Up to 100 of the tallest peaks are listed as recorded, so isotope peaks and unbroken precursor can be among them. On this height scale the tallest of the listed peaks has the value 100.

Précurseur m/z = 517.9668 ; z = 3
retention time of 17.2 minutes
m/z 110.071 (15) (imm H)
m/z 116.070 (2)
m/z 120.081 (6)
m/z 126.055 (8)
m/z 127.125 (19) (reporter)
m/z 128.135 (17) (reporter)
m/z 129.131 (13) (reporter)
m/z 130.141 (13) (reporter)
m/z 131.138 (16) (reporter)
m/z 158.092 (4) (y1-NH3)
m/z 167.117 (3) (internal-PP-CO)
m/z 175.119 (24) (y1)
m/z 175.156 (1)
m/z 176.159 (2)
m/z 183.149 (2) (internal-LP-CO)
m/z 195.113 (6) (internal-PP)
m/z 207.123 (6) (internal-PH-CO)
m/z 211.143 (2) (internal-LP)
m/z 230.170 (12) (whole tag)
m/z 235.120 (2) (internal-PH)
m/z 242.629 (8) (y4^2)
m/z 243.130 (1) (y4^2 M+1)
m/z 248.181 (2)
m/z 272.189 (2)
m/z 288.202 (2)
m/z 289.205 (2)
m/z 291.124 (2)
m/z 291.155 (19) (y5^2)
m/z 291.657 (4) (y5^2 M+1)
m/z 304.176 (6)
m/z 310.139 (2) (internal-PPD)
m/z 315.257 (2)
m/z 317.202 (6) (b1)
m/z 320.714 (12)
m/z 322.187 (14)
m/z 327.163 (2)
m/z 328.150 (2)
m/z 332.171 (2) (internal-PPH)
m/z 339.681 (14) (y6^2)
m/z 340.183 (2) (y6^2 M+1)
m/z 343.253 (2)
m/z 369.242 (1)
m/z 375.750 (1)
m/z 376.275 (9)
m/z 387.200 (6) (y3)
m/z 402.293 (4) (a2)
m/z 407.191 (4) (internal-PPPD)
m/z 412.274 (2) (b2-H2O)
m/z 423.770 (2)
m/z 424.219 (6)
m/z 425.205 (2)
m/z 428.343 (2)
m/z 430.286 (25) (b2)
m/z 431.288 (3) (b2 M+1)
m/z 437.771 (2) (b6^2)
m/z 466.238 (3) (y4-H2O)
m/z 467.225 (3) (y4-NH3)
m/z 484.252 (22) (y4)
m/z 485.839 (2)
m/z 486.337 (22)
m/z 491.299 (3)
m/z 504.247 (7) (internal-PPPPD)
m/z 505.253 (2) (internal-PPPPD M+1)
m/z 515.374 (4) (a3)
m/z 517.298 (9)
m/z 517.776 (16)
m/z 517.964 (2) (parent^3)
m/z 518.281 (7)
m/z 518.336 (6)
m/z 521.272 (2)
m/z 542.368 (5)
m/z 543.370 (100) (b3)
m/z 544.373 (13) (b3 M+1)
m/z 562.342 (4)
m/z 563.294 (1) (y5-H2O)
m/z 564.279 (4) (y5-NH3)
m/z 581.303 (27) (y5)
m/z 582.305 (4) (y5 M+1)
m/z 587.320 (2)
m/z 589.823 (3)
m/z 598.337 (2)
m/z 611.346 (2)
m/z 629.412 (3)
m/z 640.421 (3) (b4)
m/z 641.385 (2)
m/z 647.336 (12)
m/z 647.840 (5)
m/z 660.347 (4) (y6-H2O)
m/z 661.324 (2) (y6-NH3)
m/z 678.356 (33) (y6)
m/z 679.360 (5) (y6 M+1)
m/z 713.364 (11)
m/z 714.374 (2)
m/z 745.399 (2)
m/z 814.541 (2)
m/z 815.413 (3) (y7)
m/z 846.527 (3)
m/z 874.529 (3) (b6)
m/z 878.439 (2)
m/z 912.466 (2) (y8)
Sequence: [TMT6plex]-SILPPHPPPPDR 99%
Chemical formula: C69[13C]4H115N18[15N]O18
Error: +0.9 ppm
Matched intensity: 70%
Backbone bonds with an ion: 10 of 11
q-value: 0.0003
Residues whose order the peaks leave open: P10-D11

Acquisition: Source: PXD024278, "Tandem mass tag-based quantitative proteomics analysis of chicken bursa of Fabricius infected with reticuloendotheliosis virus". organism=Gallus gallus. Experimental condition: strain: specific-pathogen-free chicken; material: bursa of Fabricius; fraction: 5. Protein digestion was performed with trypsin. For these measurements the instrument was Q Exactive Plus and fragmentation was done by HCD.